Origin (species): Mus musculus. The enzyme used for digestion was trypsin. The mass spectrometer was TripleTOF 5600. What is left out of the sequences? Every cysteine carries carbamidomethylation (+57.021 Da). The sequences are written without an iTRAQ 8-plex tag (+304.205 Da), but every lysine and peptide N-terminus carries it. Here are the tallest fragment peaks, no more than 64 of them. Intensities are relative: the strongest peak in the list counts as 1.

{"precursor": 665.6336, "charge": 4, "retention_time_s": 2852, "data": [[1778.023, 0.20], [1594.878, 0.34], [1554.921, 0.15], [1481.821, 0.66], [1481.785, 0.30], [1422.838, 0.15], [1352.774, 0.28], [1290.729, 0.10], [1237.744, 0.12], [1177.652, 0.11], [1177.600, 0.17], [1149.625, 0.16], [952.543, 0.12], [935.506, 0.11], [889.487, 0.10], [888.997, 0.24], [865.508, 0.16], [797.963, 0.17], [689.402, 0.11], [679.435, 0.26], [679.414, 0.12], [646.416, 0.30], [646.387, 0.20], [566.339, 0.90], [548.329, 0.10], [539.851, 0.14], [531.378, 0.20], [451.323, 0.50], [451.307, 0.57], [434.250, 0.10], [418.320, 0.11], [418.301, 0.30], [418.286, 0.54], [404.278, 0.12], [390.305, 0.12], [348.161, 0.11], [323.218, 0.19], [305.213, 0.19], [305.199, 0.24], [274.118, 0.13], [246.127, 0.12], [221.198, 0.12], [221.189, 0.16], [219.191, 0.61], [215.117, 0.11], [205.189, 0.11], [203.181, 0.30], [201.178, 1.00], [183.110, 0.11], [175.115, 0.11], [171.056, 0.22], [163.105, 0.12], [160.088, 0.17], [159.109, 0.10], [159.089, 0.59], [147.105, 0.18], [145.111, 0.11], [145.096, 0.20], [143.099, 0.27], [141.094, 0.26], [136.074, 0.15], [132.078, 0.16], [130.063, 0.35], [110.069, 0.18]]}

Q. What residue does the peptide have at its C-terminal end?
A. That is lysine (K).

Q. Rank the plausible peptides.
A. ILDKCNEIISWLDK
Certainty: 0.99

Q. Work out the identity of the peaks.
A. 159.089 Imm-W, 305.213 intact tag, 390.305 a1, 418.301 b1, 451.323 y1, 531.378 b2, 539.851 b4^2, 548.329 y2-18, 566.339 y2, 646.416 b3, 679.435 y3, 797.963 b8^2, 865.508 y4, 888.997 b10-18^2, 889.487 b10-17^2, 935.506 y5-17, 952.543 y5, 1290.729 y8-17, 1352.774 b6, 1481.821 b7, 1594.878 b8, 1778.023 b10-17

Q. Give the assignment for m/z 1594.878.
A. Identity of m/z 1594.878: b8 - the first 8 residues (ILDKCNEI), charge 1+.

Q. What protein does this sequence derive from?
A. Heat shock cognate 71 kDa protein (Hspa8, P63017), residues 570 to 583.

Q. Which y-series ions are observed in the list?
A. y1, y2, y3, y4 and y5.